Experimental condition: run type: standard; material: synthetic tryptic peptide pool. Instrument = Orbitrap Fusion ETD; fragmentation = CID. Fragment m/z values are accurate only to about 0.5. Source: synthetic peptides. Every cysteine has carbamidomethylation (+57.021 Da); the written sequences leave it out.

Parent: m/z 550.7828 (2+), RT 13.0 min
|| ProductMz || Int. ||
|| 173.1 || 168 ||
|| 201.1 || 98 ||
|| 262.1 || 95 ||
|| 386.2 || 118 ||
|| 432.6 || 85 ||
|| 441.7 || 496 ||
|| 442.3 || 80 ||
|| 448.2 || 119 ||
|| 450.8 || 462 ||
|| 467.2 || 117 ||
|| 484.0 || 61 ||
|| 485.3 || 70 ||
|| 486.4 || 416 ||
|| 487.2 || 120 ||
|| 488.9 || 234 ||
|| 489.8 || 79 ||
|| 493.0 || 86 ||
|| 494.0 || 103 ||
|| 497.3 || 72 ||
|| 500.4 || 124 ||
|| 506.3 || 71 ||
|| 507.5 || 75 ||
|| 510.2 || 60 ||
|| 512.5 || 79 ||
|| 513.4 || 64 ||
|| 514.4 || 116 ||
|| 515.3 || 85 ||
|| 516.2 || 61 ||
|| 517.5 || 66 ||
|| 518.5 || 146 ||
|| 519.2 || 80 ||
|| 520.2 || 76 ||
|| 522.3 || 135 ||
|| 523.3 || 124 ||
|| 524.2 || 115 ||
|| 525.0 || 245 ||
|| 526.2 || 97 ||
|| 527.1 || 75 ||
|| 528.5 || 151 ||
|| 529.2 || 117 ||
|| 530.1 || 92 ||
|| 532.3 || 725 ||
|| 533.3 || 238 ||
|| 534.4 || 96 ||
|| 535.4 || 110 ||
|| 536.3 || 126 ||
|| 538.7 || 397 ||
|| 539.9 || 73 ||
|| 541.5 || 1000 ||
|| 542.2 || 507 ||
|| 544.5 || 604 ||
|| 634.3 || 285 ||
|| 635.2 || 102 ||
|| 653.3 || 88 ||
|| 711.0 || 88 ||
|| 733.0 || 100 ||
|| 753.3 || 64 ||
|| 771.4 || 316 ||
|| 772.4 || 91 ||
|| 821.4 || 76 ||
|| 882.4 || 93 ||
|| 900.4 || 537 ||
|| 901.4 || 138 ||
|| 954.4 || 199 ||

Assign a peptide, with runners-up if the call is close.
TVEHSVSVDK
Estimated confidence: 99%
Other candidates: n/a

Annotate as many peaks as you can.
262.1	y2
448.2	y4
634.3	y6
771.4	y7
386.2	y7++
900.4	y8
450.8	y8++
500.4	y9++
201.1	b2
467.2	b4
653.3	b6
954.4	b9
753.3	y7-H2O
882.4	y8-H2O
821.4	b8-H2O
173.1	a2
541.5	p-H2O++
635.2	y6 isotope
772.4	y7 isotope
901.4	y8 isotope

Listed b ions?
b2, b4, b6 and b9.

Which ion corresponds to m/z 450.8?
The ion observed at m/z 450.8 is y8++. It represents the last 8 residues (EHSVSVDK), charge 2+.

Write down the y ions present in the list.
y2, y4, y6, y7, y8 and y9.